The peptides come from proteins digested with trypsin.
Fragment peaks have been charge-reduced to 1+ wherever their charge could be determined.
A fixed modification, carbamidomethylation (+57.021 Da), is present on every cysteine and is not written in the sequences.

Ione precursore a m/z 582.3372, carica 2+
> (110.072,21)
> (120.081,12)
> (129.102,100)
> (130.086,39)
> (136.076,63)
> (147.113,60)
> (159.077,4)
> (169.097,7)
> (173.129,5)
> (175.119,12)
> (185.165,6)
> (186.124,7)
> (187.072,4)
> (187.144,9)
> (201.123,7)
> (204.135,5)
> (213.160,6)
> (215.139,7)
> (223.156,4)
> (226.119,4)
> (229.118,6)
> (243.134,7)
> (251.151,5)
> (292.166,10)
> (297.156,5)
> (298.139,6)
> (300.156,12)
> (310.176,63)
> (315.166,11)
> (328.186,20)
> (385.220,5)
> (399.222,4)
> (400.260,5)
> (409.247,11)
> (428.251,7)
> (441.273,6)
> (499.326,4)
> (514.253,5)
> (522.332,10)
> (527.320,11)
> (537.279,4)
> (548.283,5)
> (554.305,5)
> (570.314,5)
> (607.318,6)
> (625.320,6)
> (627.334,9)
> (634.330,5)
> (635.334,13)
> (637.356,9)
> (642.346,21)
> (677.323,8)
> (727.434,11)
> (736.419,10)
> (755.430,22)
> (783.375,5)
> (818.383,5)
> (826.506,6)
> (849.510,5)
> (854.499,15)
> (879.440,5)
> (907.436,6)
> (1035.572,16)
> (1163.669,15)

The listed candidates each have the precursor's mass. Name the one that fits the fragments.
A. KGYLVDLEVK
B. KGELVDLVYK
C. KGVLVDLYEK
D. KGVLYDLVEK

B; KGELVDLVYK. Totals of matched b and y ions: 3 for A, 15 for B, 3 for C and 3 for D.

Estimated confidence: near certain
Assignments:
y1-H2O 129.102
y2 310.176
imm. Y 136.076
y1 147.113
y1-NH3 130.086
b7 755.430
b6 642.346
internal LVD 328.186
y9 1035.572
b8 854.499
p 1163.669
internal GEL 300.156
y3 409.247
a7 727.434
b3 315.166
b5 527.320
y4 522.332
y6 736.419
y2-H2O 292.166
y5 637.356
internal EL 243.134
b4 428.251
b2 186.124
b2-NH3 169.097
internal EL-CO 215.139
internal DL-CO 201.123
b3-NH3 298.139
internal DL 229.118
internal LV-CO 185.165
a8 826.506
internal LVDL 441.273
internal LV 213.160
b6-NH3 625.320
y7 849.510
b3-H2O 297.156
a5 499.326
internal GE-CO 159.077
internal GELV 399.222
internal GE 187.072